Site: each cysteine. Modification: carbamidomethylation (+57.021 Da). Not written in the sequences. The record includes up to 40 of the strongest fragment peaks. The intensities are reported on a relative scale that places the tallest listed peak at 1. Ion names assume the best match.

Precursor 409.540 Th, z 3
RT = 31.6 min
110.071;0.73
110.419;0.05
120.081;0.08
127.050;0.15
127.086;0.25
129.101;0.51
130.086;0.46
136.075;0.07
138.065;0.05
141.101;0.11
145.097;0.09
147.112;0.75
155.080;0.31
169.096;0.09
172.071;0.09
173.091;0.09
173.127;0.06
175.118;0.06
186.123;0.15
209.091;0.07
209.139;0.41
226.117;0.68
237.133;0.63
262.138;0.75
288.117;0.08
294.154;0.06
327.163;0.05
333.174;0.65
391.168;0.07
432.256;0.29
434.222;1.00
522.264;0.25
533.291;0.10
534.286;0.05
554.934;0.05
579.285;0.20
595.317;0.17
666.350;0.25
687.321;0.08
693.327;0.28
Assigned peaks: 434.222 y4 | 147.112 y1 | 262.138 y2 | 110.071 imm. H | 333.174 y3 | 237.133 b2 | 129.101 y1-H2O | 130.086 y1-NH3 | 209.139 a2 | 155.080 int. TA-H2O | 693.327 b7 | 522.264 b5 | 579.285 b6 | 533.291 y5 | 172.071 int. GN | 173.091 int. TA | 145.097 int. TA-CO | 687.321 y7-NH3 | 288.117 int. TAD | 391.168 b4-H2O | 294.154 b3
Rank 1: HVGDLGNVTADK at M+1
Posterior probability: 0.90
Lower-ranked matches: nothing close
Matched intensity: 73%; Bonds covered: 9 of 11; Precursor neutral mass: 1225.598 Da (M+1 peak)

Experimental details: Sample organism: Homo sapiens. The peptides come from proteins digested with trypsin. MS2 fragmentation method: HCD.